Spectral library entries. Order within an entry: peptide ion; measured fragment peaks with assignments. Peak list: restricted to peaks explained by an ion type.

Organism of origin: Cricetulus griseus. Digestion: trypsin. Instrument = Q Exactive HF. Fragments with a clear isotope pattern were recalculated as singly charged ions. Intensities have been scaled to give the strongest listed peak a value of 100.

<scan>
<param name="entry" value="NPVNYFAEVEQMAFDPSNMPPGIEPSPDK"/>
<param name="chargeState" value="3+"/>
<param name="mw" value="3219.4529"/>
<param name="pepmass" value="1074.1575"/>
<mz_values>185.092 212.103 229.118 240.098 252.134 258.109 294.143 299.135 311.172 359.193 365.219 430.175 446.225 494.261 525.267 543.278 571.253 588.279 654.309 672.317 735.343 789.358 806.383 842.424 918.396 935.428 939.479 1018.514 1034.496 1036.531 1163.540 1167.573 1291.589 1465.703</mz_values>
<intensity_values>4 5 4 7 5 5 5 10 9 16 6 7 4 17 4 26 6 4 16 10 5 5 6 10 5 24 23 10 18 100 6 7 4 10</intensity_values>
<ion>"internal PS" "b2" "internal EV" "internal EQ-H2O" "internal PPG" "internal EQ" "b3-NH3" "internal PSN" "b3" "y3" "internal PPGI" "internal PSNM" "y4" "internal PPGIE" "y5-H2O" "y5" "b5-NH3" "b5" "y6-H2O" "y6" "b6" "b7-NH3" "b7" "y8" "b8-NH3" "b8" "y9" "y10-H2O" "b9" "y10" "b10" "y11" "b11" "y14"</ion>
</scan>
Chance of being right: 99%